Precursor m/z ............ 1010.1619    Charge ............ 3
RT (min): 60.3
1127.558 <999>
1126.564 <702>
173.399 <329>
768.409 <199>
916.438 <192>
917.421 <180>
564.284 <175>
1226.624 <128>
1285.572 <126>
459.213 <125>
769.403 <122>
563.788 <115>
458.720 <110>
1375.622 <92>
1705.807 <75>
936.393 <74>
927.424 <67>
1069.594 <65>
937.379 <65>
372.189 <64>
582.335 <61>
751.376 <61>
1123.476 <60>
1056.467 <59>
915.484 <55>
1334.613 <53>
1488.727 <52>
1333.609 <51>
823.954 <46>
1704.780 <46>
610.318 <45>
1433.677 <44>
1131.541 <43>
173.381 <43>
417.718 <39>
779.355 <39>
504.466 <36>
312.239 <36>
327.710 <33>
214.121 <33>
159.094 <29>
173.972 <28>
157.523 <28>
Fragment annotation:
Imm-W: 159.094
b4: 372.189
y7^2: 458.720
int N(+0.98)ELT: 459.213
y9^2: 563.788
b6: 582.335
b7-NH3: 751.376
b7: 768.409
b8: 915.484
y7: 916.438
y9: 1126.564
b10: 1131.541
b12: 1375.622
b13: 1488.727
b15: 1704.780
Match: SAVNPLWFTDN(+0.98)ELTDVVPLPQQSWDR
Probability correct: 30%
Alternative assignments: SAVNPLWFTDNELTDVVPLPQQ(+0.98)SWDR (prob. 25%); SAVNPLWFTDNELTDVVPLPQ(+0.98)QSWDR (prob. 25%); anything else (prob. 20%)
Protein: Bacterial extracellular solute-binding protein (FEAC_02050, A0A0D8FX36); Residues: 176-201; Observed mass: 3027.464 Da

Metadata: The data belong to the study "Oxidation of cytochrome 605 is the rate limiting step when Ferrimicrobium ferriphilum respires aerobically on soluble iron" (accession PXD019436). The sample comes from Ferrimicrobium acidiphilum DSM 19497. The sample: run type: fraction series; strain: DSM 19497; material: cells; fraction: basic reverse phase fraction 12. Proteins were subjected to digestion with trypsin. The instrument in this experiment was Orbitrap Fusion; ions were fragmented by HCD.